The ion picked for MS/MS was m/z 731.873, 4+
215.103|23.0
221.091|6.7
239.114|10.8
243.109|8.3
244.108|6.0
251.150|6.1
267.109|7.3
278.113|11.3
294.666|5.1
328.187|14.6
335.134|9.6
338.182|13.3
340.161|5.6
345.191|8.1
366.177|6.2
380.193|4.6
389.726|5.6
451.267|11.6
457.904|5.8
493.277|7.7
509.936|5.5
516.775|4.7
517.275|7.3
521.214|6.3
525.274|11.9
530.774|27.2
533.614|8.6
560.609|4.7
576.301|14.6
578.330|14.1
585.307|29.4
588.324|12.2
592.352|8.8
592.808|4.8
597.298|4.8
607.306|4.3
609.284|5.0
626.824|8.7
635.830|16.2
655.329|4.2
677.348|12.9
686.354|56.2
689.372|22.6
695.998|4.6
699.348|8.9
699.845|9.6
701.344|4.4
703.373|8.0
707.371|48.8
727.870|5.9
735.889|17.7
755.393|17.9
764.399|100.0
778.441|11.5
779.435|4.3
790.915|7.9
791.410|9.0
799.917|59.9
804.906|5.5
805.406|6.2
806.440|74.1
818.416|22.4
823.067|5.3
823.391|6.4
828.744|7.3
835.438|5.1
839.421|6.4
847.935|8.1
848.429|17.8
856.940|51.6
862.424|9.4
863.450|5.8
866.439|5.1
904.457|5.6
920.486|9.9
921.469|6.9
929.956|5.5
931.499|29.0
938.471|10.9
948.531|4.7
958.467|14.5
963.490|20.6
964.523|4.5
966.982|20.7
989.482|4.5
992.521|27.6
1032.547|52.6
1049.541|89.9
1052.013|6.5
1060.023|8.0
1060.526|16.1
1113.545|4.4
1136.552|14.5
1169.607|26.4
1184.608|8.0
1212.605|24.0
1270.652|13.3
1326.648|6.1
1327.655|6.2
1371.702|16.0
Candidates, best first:
* DVLLHEVWGYNAGVTTHTLETHIYR (prob. 99%)
Mods: none
Elemental formula: C133H198N36O39
Monoisotopic mass: 2923.4617 Da
Explained intensity: 84%
Cleavages seen: 22 of 24
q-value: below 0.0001
Organism: Paracoccus denitrificans
Measured neutral mass: 2923.463 Da
Annotation:
- y13²⁺, 764.399
- b9, 1049.541
- b7, 806.440
- y14²⁺, 799.917
- y11²⁺, 686.354
- y8, 1032.547
- y15²⁺, 856.940
- b6, 707.371
- y9²⁺, 585.307
- y7, 931.499
- b8, 992.521
- y9, 1169.607
- b10, 1212.605
- b2, 215.103
- y5, 689.372
- y6, 818.416
- y17²⁺, 966.982
- y13-H2O²⁺, 755.393
- y15-NH3²⁺, 848.429
- y12²⁺, 735.889
- y10²⁺, 635.830
- y18²⁺ M+1, 1060.526
- y11, 1371.702
- y9-H2O²⁺, 576.301
- b3, 328.187
- y17-NH3²⁺, 958.467
- b5, 578.330
- y10, 1270.652
- y2, 338.182
- y11-H2O²⁺, 677.348
- y4, 588.324
- b9²⁺, 525.274
- y3, 451.267
- a7, 778.441
- int YN, 278.113
- y16²⁺, 938.471
- int TH, 239.114
- int GYN, 335.134
- b12²⁺ M+1, 699.845
- y14-NH3²⁺, 791.410
- b12²⁺, 699.348
- y10-H2O²⁺, 626.824
- y14³⁺, 533.614
- int NAG, 243.109
- y15-H2O²⁺, 847.935
- y5²⁺, 345.191
- a10, 1184.608
- y18²⁺, 1060.023
- y14-H2O²⁺, 790.915
- int LLHE, 493.277
- y21³⁺, 828.744
- int HE, 267.109
- int GY, 221.091
- int WGYN, 521.214
- int HEV, 366.177
- b11 M+1, 1327.655
- b11, 1326.648
- int LH, 251.150
- int WG, 244.108
- y11³⁺, 457.904
- int TTH, 340.161
- y16-NH3²⁺, 929.956
- y13³⁺, 509.936
- y22³⁺, 866.439
- y4²⁺, 294.666
- y8²⁺, 516.775
- int LHE, 380.193
- a8, 964.523
Likely co-fragmented peptide: SNFLLHYNFPPYSVGEVGR (3+), giving y5 517.275, y7 703.373, y9 963.490, b8 989.482, b9 1136.552

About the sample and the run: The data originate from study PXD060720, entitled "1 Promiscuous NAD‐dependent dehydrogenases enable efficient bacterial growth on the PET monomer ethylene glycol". Sample organism: Paracoccus denitrificans SD1. Recorded for this sample: material: cells. Proteolysis was carried out with trypsin. Tandem mass spectra were obtained on Orbitrap Exploris 480 by means of HCD fragmentation.